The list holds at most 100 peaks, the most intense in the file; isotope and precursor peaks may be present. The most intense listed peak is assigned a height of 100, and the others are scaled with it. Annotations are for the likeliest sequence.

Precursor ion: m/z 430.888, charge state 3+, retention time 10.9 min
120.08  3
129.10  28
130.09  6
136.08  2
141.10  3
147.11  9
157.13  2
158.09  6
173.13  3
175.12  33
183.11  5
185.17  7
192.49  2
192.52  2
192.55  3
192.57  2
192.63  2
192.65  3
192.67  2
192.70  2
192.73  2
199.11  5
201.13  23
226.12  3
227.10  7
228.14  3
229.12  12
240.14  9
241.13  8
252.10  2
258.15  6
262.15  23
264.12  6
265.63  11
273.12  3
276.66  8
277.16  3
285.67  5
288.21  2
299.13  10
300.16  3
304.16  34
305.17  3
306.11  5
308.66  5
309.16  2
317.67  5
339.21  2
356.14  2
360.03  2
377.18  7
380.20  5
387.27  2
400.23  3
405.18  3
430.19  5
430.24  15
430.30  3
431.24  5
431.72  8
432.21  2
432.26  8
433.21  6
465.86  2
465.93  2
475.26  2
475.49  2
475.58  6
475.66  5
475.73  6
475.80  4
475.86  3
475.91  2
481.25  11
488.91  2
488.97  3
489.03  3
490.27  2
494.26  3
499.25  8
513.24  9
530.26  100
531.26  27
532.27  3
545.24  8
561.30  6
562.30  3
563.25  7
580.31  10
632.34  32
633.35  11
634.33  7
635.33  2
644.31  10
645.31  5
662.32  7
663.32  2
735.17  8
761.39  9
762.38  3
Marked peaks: y4 530.26 | y2 304.16 | y1 175.12 | y4 isotope 531.26 | y4^2 265.63 | b6-H2O 644.31 | b2-H2O 240.14 | b7 761.39 | y4-NH3 513.24 | b5-H2O 545.24 | b5-CH4SO 499.25 | b6 662.32 | b5 563.25 | y1-NH3 158.09 | y3 433.21 | b2 258.15 | ASM(+15.99) internal 306.11 | b6-H2O isotope 645.31 | b7 isotope 762.38 | y4 2nd isotope 532.27 | ASM(+15.99)V internal 405.18 | b5-H2O^2 273.12 | y2 isotope 305.17 | PEE internal 356.14 | b6 isotope 663.32
Rank 1: EKASM(+15.99)VVPEER 99%
Chemical formula: C53H91N15O20S; Theoretical neutral mass: 1289.6286 Da; Backbone bonds with an ion: 7 of 10; From protein: DNA repair endonuclease XPF (ERCC4, Q92889); Taxon: Homo sapiens; Residues the ladder does not order: E1-K2, A3-M5
Apparently also in the isolation window: VEAALDSR (2+, m/z 430.73): b2 229.12 | y2 262.15 | b3 300.16 | y3 377.18 | y4 490.27 | y5 561.30 | y6 632.34

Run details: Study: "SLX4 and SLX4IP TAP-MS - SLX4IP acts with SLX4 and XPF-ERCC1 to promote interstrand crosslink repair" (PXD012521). Sampled organism(s): Homo sapiens. The proteins had been digested by trypsin. Instrument: Q Exactive, HCD.